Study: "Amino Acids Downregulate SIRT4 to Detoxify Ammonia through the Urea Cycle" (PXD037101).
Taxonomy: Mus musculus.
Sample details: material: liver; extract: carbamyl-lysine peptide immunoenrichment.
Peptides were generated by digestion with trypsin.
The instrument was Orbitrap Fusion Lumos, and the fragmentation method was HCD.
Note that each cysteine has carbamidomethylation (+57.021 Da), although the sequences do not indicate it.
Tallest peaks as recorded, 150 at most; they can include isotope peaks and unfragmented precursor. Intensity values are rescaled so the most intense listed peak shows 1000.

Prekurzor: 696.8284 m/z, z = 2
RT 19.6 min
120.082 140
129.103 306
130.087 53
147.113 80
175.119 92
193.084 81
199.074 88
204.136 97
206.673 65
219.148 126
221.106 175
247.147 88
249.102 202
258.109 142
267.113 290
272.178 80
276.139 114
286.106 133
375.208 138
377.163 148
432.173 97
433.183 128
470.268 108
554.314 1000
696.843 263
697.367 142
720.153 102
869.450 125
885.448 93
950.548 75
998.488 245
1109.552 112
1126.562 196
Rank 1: EHQESLDPANPR
Reliability: probable
Alternative assignments: none close
PTMs: none
Precursor error: -0.5 ppm
Share of listed intensity explained: 49%
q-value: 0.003
From protein: Cytochrome P450 2C44 (Cyp2c23, E9Q5K4)
Species: Mus musculus
Neutral mass: 1391.642 Da
Residues whose order the peaks leave open: E1-H2, S5-D7, P8-N10
Assignments: 175.12: y1+, 249.10: b2-H2O+, 258.11: internal QE, 267.11: b2+, 272.18: y2+, 377.16: b3-H2O+, 554.31: y5+, 869.45: y8+, 998.49: y9+, 1109.55: y10-NH3+, 1126.56: y10+